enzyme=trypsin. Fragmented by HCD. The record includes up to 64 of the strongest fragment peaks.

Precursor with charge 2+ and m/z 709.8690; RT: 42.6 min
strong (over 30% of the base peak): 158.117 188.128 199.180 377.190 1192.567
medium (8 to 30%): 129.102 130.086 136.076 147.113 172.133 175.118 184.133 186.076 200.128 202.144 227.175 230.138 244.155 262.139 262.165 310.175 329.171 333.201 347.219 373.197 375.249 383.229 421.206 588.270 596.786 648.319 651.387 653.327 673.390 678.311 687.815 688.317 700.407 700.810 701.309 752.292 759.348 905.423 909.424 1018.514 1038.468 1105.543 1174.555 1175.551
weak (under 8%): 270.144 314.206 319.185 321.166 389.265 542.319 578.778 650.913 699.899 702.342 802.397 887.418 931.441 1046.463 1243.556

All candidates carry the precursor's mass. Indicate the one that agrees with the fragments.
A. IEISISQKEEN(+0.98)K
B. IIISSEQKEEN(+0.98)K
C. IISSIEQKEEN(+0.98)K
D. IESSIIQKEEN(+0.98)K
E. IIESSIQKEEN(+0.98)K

(C)
For the b and y ions, the match counts are 4 for A, 8 for B, 11 for C, 4 for D and 7 for E.

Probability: 99%
Explained peaks:
147.113	y(1)
262.139	y(2)
648.319	y(5)
905.423	y(7)
1018.514	y(8)
1105.543	y(9)
1192.567	y(10)
596.786	y(10)++
653.327	y(11)++
227.175	b(2)
314.206	b(3)
129.102	y(1)-H2O
130.086	y(1)-NH3
759.348	y(6)-NH3
887.418	y(7)-H2O
1174.555	y(10)-H2O
1175.551	y(10)-NH3
588.270	y(10)-NH3++
383.229	b(4)-H2O
199.180	a(2)